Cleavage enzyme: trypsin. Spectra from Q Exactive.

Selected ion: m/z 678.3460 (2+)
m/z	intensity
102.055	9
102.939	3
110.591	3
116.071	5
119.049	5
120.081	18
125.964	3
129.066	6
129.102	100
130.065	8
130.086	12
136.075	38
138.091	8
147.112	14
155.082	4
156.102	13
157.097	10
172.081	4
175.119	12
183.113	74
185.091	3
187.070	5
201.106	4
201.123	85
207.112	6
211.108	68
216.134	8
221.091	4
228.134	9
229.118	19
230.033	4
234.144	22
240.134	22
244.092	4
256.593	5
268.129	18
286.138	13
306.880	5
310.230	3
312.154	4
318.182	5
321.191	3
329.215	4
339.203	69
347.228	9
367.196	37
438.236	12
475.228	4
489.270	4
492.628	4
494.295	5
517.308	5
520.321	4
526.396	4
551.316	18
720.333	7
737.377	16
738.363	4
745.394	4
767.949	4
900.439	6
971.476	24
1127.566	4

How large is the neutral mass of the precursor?
Taking the proton mass 1.00728 off the m/z and then multiplying by 2 gives 1354.677 Da.

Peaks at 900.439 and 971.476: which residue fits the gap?
Gap: 71.037 | Match: alanine (A) | Residue mass: 71.037

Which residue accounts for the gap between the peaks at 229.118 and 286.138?
The spacing comes out at 57.020. That corresponds to glycine (G), residue mass 57.021.

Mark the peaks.
147.112,y1 +K
234.144,y2 +S
347.228,y3 +L
494.295,y4 +F
551.316,y5 +G
737.377,y7 +GE
900.439,y8 +Y
971.476,y9 +A
1127.566,y11 +GV
229.118,b2 +EV
286.138,b3 +G
129.102,y1-H2O
130.086,y1-NH3
216.134,y2-H2O
329.215,y3-H2O
211.108,b2-H2O
268.129,b3-H2O
367.196,b4-H2O
438.236,b5-H2O
102.055,a1
201.123,a2
157.097,internal-VG
187.070,internal-GE
221.091,internal-YG
228.134,internal-GVA
244.092,internal-GEG
318.182,internal-GFL
120.081,immonium F
136.075,immonium Y

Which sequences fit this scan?
  EVGVAYGEGFLSK (secure)